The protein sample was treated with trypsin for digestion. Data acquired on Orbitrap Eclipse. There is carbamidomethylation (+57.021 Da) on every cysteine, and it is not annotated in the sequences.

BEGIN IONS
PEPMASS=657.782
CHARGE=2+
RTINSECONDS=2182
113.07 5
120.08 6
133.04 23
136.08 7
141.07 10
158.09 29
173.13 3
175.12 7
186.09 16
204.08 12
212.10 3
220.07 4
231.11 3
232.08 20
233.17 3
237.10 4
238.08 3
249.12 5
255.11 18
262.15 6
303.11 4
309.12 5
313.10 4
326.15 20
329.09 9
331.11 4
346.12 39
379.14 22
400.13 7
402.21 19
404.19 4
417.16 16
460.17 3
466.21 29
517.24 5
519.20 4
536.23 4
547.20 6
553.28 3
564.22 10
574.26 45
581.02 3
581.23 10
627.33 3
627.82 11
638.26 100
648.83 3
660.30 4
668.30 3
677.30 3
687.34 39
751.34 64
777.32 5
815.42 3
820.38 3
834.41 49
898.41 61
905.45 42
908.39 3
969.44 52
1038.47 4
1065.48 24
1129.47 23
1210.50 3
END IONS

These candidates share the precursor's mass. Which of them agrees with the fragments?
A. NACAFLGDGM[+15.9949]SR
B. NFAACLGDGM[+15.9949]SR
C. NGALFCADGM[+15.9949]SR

The answer is A. The b and y ion matches total 14 for A, 9 for B and 4 for C.

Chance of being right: 0.99
Interpreted peaks:
120.08: imm. F
133.04: imm. C(cam)
158.09: a2
175.12: y1
186.09: b2
204.08: internal AC-CO
232.08: internal AC
262.15: y2
303.11: internal ACA
329.09: b3-NH3
346.12: b3
379.14: internal CAF
400.13: b4-NH3
402.21: y4-CH4SO
417.16: b4
466.21: y4
517.24: y5-CH4SO
536.23: a5
547.20: b5-NH3
564.22: b5
574.26: y6-CH4SO
581.23: y5
638.26: y6
677.30: b6
687.34: y7-CH4SO
751.34: y7
834.41: y8-CH4SO
898.41: y8
905.45: y9-CH4SO
969.44: y9
1065.48: y10-CH4SO
1129.47: y10